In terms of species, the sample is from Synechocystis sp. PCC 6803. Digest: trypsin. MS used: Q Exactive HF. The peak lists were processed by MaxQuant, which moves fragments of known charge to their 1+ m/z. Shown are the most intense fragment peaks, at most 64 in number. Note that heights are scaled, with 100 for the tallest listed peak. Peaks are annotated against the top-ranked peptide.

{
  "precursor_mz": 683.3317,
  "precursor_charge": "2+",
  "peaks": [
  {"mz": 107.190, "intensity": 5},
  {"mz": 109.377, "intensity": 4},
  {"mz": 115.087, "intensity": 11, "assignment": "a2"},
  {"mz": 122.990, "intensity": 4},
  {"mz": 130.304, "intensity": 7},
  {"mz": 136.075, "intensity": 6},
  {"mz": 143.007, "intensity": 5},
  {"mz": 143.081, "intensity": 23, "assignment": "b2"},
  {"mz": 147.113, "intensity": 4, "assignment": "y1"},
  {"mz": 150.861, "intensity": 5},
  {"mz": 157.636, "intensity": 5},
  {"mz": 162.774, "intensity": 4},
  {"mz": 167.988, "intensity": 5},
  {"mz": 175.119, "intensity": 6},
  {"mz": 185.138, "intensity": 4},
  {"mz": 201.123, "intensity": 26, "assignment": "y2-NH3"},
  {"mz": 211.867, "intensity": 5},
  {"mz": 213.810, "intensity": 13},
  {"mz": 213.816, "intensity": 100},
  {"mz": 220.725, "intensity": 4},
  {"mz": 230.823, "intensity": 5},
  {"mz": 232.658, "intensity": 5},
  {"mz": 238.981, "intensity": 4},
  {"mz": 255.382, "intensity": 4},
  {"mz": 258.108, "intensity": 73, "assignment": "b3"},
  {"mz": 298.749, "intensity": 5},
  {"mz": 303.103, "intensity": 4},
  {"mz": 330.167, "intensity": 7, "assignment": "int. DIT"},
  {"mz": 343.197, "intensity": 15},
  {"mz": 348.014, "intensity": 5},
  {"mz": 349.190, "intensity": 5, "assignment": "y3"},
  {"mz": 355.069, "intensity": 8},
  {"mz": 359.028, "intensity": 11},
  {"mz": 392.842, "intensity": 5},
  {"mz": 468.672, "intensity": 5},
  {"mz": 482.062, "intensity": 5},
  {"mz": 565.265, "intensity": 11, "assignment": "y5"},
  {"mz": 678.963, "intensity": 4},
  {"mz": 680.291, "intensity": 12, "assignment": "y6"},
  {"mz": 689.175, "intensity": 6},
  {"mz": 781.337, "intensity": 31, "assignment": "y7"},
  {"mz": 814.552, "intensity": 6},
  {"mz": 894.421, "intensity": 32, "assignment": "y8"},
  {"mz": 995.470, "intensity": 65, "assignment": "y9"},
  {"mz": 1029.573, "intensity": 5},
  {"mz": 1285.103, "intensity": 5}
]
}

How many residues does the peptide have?
13 residues in total.

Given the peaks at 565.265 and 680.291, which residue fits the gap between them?
Delta = 115.026; match: aspartate (D) (residue mass 115.027).

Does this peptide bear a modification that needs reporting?
The answer is no.

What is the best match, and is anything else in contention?
AADITLTDSEMAK
Match confidence: 99%

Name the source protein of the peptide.
Aldo/keto reductase slr0942 (slr0942, P74308), residues 283 to 295.